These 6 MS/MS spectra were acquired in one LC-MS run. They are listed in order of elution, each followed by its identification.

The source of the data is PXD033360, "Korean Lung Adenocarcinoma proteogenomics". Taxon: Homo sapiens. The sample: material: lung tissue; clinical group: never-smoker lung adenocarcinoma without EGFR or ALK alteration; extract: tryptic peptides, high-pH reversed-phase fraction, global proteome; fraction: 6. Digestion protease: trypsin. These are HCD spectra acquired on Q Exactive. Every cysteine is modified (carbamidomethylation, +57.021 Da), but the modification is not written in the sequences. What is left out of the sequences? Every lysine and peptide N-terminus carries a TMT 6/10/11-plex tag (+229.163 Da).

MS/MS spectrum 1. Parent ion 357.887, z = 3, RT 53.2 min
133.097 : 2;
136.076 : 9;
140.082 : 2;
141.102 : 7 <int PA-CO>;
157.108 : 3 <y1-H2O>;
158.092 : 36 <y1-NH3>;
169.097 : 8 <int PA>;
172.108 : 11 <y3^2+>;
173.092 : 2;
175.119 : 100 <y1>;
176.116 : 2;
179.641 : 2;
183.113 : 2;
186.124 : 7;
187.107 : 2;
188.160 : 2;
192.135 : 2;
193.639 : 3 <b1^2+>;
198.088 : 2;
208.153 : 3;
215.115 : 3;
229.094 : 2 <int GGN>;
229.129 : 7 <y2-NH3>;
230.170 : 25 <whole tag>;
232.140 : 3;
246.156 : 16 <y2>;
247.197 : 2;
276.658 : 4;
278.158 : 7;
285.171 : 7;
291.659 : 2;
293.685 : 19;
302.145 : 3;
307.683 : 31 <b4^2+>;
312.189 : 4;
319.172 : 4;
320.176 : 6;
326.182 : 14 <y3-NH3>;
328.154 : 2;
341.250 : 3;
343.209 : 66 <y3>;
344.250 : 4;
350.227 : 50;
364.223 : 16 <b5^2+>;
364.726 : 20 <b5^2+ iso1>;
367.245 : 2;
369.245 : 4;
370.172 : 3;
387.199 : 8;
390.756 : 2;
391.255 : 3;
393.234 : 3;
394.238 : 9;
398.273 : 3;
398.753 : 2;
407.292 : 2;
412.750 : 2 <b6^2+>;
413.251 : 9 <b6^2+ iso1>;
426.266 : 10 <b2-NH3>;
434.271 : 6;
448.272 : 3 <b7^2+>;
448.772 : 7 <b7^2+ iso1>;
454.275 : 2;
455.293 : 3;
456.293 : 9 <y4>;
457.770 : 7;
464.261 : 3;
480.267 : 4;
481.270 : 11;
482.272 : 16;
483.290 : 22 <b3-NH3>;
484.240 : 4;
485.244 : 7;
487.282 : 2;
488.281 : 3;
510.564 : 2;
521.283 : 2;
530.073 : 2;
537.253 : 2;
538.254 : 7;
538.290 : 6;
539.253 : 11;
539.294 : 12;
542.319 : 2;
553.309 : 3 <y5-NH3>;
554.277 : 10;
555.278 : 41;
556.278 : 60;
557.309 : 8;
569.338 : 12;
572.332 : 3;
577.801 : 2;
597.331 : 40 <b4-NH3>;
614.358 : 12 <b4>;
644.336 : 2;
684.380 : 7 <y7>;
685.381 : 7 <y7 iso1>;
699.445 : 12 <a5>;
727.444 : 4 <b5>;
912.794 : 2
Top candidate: RGGNLPAR isolated at M+2
Estimated confidence: fairly high, 95%
Competing matches: -
Monoisotopic mass: 1068.6355 Da
From protein: Basement membrane-specific heparan sulfate proteoglycan core protein (HSPG2, P98160)
Taxon: Homo sapiens
Neutral mass: 1070.639 Da (M+2 peak)

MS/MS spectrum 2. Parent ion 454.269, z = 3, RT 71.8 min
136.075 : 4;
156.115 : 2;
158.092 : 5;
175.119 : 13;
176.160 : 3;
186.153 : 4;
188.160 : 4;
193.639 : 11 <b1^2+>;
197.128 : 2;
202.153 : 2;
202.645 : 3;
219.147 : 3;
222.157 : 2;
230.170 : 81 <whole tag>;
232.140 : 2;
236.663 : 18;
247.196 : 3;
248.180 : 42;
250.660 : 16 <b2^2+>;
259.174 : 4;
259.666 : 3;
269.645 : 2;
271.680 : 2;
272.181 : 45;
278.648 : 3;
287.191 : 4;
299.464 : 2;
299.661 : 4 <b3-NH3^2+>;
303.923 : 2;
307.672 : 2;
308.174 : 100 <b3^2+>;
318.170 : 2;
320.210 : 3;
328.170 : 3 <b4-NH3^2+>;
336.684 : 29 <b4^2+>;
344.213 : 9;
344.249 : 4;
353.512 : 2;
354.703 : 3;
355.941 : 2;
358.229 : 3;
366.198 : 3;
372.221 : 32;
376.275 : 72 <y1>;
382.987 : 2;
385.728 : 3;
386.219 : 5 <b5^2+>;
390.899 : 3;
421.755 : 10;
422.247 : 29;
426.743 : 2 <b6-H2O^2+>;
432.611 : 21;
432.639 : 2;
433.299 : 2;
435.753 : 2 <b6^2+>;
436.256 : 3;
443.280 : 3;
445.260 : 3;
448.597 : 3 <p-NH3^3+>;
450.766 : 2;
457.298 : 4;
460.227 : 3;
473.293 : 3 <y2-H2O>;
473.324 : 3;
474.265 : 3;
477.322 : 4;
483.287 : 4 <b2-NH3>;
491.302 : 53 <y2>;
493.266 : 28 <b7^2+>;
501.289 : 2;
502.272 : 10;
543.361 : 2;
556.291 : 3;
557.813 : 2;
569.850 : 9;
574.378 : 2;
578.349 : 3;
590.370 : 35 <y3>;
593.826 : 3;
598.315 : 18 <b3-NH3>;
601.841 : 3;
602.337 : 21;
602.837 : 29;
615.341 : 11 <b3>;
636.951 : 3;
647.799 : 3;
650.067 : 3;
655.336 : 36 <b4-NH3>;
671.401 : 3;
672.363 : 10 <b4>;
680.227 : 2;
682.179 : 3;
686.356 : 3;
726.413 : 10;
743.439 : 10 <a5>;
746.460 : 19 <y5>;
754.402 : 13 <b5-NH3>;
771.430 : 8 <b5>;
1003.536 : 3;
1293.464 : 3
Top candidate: RNN(deam)GVVDK
Estimated confidence: high, 98%
Competing matches: -
Monoisotopic mass: 1359.7876 Da
From protein: Bifunctional purine biosynthesis protein ATIC (ATIC, P31939)
Taxon: Homo sapiens
Neutral mass: 1359.785 Da

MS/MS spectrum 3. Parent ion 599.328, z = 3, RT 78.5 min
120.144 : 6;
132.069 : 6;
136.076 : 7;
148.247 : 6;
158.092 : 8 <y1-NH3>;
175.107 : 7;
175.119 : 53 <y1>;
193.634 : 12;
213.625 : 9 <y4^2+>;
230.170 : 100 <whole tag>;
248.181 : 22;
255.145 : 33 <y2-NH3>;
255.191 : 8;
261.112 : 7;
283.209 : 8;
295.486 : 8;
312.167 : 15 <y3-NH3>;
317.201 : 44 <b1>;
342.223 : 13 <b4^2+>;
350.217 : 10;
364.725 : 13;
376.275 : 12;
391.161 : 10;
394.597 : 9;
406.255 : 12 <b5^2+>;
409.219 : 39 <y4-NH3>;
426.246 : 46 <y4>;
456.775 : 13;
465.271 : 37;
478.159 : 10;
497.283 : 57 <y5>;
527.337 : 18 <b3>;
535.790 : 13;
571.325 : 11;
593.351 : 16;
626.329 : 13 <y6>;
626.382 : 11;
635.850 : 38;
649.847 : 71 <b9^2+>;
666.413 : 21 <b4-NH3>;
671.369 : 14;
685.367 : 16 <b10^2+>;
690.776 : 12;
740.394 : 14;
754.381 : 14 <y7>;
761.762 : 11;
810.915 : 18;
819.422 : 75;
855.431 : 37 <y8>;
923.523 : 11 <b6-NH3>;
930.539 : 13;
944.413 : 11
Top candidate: SPLRQETQEAPGPR isolated at M+1
Estimated confidence: high, 99%
Competing matches: -
Monoisotopic mass: 1793.9587 Da
From protein: Cell growth regulator with EF hand domain protein 1 (CGREF1, Q99674)
Taxon: Homo sapiens
Neutral mass: 1794.962 Da (M+1 peak)

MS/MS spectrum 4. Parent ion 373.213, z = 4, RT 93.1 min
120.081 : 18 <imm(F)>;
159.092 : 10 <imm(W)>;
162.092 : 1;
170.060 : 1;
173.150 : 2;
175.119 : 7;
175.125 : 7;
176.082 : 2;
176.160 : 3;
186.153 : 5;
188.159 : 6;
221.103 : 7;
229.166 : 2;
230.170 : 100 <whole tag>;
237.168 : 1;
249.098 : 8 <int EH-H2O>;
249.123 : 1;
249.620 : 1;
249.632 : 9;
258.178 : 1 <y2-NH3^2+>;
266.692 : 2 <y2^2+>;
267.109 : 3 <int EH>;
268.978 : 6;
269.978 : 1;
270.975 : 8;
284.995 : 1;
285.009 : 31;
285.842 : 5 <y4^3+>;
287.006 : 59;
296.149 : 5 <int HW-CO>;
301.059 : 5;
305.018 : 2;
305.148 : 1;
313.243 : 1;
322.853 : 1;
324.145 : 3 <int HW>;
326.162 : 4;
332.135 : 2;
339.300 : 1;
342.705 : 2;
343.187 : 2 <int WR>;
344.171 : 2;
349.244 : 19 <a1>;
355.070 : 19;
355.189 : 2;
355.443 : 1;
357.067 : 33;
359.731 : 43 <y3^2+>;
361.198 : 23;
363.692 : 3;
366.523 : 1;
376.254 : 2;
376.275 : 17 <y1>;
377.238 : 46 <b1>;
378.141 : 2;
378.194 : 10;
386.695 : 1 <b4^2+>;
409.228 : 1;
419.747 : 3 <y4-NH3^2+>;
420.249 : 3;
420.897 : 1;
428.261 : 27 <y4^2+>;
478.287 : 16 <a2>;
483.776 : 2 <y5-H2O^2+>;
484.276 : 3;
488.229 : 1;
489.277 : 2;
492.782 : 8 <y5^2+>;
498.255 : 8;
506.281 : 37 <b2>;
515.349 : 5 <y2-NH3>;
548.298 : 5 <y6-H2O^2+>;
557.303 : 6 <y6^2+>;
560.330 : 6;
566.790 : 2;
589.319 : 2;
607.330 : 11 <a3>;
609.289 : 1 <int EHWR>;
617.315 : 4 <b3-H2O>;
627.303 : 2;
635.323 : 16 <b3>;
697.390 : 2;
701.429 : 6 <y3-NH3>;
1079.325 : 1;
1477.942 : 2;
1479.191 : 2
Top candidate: FEEHWRK
Estimated confidence: high, 99%
Competing matches: -
Monoisotopic mass: 1488.8243 Da
From protein: Succinate dehydrogenase [ubiquinone] flavoprotein subunit, mitochondrial (SDHA, P31040)
Taxon: Homo sapiens
Neutral mass: 1488.823 Da

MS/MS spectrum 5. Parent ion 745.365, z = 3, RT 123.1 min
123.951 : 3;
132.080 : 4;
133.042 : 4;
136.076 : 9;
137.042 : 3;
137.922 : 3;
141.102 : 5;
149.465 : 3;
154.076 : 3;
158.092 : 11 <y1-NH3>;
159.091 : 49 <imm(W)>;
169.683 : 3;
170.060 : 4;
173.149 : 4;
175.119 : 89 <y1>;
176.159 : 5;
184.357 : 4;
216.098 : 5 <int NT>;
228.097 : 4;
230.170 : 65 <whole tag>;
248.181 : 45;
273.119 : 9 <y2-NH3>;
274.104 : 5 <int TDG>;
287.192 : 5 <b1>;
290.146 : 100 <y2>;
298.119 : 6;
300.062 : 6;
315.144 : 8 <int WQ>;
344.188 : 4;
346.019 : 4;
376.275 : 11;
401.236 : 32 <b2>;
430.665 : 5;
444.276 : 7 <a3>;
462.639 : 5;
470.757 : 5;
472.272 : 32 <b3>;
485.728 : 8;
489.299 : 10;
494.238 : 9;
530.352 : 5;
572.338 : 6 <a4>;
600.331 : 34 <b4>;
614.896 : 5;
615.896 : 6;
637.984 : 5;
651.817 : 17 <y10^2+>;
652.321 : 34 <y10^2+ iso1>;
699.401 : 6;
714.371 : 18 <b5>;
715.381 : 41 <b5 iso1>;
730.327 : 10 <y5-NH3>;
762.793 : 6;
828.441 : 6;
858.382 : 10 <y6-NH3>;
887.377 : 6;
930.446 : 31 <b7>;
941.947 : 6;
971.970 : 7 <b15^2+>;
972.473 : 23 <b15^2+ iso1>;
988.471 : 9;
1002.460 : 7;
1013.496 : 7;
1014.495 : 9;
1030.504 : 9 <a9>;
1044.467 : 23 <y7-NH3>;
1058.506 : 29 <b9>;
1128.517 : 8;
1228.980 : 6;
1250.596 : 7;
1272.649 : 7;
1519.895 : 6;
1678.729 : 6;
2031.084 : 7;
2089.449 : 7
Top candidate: GNAQNTDGAIWQWRDDR isolated at M+2
Estimated confidence: high, 99%
Competing matches: -
Monoisotopic mass: 2231.0671 Da
From protein: E3 ubiquitin-protein ligase TRIP12 (TRIP12, Q14669)
Taxon: Homo sapiens
Neutral mass: 2233.073 Da (M+2 peak)

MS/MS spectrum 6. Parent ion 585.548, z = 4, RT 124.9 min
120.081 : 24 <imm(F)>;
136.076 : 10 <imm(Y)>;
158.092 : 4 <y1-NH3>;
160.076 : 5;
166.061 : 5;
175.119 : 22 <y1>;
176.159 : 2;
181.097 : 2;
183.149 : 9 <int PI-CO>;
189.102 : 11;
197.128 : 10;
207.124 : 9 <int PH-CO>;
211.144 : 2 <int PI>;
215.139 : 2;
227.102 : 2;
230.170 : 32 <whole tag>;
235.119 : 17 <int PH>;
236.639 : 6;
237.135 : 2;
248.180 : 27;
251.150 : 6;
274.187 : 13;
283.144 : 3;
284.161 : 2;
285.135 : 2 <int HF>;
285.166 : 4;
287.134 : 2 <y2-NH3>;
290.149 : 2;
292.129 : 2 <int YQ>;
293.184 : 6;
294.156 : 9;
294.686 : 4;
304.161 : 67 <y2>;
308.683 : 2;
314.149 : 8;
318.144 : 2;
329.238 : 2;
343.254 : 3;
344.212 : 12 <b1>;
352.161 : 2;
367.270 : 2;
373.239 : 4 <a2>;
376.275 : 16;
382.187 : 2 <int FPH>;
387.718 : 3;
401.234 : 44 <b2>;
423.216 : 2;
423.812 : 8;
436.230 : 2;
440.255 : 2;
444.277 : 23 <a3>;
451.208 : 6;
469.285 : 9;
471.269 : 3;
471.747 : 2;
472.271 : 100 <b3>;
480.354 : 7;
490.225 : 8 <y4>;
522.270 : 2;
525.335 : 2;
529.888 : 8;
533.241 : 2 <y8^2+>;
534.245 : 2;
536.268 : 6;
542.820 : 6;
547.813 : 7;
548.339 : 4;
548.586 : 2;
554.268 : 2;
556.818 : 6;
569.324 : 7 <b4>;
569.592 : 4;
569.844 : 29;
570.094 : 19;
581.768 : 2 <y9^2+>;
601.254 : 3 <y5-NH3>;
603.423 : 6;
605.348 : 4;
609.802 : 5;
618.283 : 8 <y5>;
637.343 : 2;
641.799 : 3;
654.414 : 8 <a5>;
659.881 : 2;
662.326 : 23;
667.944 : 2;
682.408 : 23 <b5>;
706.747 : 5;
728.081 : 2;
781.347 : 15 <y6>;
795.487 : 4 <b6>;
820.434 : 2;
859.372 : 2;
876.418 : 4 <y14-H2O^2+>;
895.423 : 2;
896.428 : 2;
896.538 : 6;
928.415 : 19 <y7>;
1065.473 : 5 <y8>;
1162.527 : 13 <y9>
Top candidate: NGAPIIM(ox)SFPHFYQADER isolated at M+1
Estimated confidence: fairly high, 90%
Competing matches: -
Monoisotopic mass: 2337.1415 Da
From protein: Lysosome membrane protein 2 (SCARB2, Q14108)
Taxon: Homo sapiens
Neutral mass: 2338.163 Da (M+1 peak)